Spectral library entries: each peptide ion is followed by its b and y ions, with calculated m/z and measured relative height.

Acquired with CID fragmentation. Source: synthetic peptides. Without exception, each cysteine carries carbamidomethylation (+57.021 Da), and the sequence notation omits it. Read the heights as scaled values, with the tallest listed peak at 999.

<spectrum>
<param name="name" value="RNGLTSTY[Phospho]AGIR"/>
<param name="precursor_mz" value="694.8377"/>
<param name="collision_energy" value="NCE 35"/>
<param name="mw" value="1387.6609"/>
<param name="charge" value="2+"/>
<mz>271.151 288.203 315.172 328.173 345.224 365.696 380.673 416.262 424.189 441.257 474.713 487.211 522.729 531.255 542.305 551.240 559.766 607.782 616.787 629.337 659.291 730.384 760.339 847.371 948.419 973.414 1044.451 1061.503 1101.472 1118.524 1214.557 1232.567</mz>
<ab>619 210 60 260 190 30 50 350 140 490 30 70 150 90 629 60 170 150 60 500 509 200 260 729 769 200 320 280 569 999 789 260</ab>
<annotation>"b2" "y2" "b6^2+" "b3" "y3" "b7^2+" "y6^2+" "y4" "y7^2+" "b4" "y8^2+" "b8^2+" "b9^2+" "y9^2+" "b5" "b10^2+" "y10^2+" "b11^2+" "y11^2+" "b6" "y5" "b7" "y6" "y7" "y8" "b8" "b9" "y9" "b10" "y10" "b11" "y11"</annotation>
</spectrum>

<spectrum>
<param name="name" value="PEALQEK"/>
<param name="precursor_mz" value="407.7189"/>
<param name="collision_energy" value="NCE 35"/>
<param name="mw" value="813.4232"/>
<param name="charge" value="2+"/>
<mz>147.113 227.103 276.155 294.671 298.140 359.193 411.224 517.298 539.282 588.335 668.325 717.378</mz>
<ab>70 300 50 20 130 40 10 140 40 999 80 360</ab>
<annotation>"y1" "b2" "y2" "y5^2+" "b3" "y6^2+" "b4" "y4" "b5" "y5" "b6" "y6"</annotation>
</spectrum>

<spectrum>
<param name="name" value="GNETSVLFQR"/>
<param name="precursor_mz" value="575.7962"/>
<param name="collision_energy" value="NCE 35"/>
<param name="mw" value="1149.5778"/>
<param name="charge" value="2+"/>
<mz>172.072 175.119 301.114 303.178 402.162 450.246 489.194 490.264 547.285 563.330 588.262 662.398 701.346 749.430 848.415 850.478 976.473 979.521</mz>
<ab>50 50 90 310 140 939 110 110 40 999 190 420 260 519 180 400 130 130</ab>
<annotation>"b2" "y1" "b3" "y2" "b4" "y3" "b5" "y8^2+" "y9^2+" "y4" "b6" "y5" "b7" "y6" "b8" "y7" "b9" "y8"</annotation>
</spectrum>

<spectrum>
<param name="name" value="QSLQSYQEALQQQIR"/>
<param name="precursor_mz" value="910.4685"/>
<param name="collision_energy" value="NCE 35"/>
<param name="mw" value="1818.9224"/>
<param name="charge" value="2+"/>
<mz>288.203 329.182 416.262 428.754 457.241 493.275 544.320 557.304 672.379 682.352 707.336 746.381 785.463 802.923 835.394 846.439 856.500 964.437 985.543 1035.474 1113.601 1148.558 1276.664 1363.696 1404.675 1491.755 1532.734 1645.818</mz>
<ab>50 60 100 50 40 50 490 50 999 50 70 280 400 480 639 280 470 80 490 80 480 180 370 310 90 80 80 180</ab>
<annotation>"y2" "b3" "y3" "y7^2+" "b4" "y8^2+" "y4" "y9^2+" "y5" "y11^2+" "b6" "y12^2+" "y6" "y13^2+" "b7" "y14^2+" "y7" "b8" "y8" "b9" "y9" "b10" "y10" "y11" "b12" "y12" "b13" "b14"</annotation>
</spectrum>

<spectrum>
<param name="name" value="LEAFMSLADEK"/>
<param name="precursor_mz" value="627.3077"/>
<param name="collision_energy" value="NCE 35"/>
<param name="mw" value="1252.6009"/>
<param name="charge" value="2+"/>
<mz>243.134 276.155 314.171 391.182 461.239 462.219 506.244 570.766 575.304 592.280 662.336 679.312 792.396 793.376 863.433 940.444 978.460 1011.482 1107.503 1140.524</mz>
<ab>260 60 150 130 90 160 30 20 120 140 470 40 60 470 70 350 80 999 20 40</ab>
<annotation>"b2" "y2" "b3" "y3" "b4" "y4" "y9^2+" "y10^2+" "y5" "b5" "y6" "b6" "b7" "y7" "b8" "y8" "b9" "y9" "b10" "y10"</annotation>
</spectrum>

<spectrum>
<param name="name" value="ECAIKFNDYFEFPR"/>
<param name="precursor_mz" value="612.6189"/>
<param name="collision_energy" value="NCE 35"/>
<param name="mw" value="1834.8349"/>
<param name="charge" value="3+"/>
<mz>175.119 272.172 274.645 290.081 301.652 348.179 361.118 375.186 419.240 429.711 432.208 474.202 487.224 489.721 544.246 548.283 571.253 602.297 644.787 681.828 695.351 709.308 738.370 749.365 773.888 782.842 831.369 853.903 858.414 863.408 973.441 978.435 1141.498</mz>
<ab>10 270 10 50 20 140 60 20 669 230 30 90 60 90 30 999 130 40 50 919 689 60 370 10 340 40 20 40 330 30 110 70 20</ab>
<annotation>"y1" "y2" "y4^2+" "b2" "b5^2+" "y5^2+" "b3" "b6^2+" "y3" "y6^2+" "b7^2+" "b4" "y7^2+" "b8^2+" "y8^2+" "y4" "b9^2+" "b5" "b10^2+" "y10^2+" "y5" "b11^2+" "y11^2+" "b6" "y12^2+" "b12^2+" "b13^2+" "y13^2+" "y6" "b7" "y7" "b8" "b9"</annotation>
</spectrum>

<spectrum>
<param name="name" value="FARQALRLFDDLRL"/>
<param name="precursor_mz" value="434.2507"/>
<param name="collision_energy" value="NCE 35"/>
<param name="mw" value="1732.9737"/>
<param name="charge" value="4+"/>
<mz>201.147 219.113 252.140 258.661 287.658 288.203 316.174 319.531 368.554 375.214 401.287 406.896 422.251 445.239 446.250 478.793 503.272 505.963 516.314 524.301 529.642 534.967 552.327 574.310 580.843 609.841 616.362 631.341 667.354</mz>
<ab>10 20 30 20 20 110 10 10 20 10 280 290 20 60 60 90 10 430 120 400 999 60 120 20 90 90 50 40 170</ab>
<annotation>"y3^2+" "b2" "b4^2+" "y4^2+" "b5^2+" "y2" "y5^2+" "b8^3+" "b9^3+" "b3" "y3" "b10^3+" "b7^2+" "b11^3+" "y7^2+" "b8^2+" "b4" "y12^3+" "y4" "y8^2+" "y13^3+" "b13^3+" "b9^2+" "b5" "y9^2+" "b10^2+" "y10^2+" "y5" "b11^2+"</annotation>
</spectrum>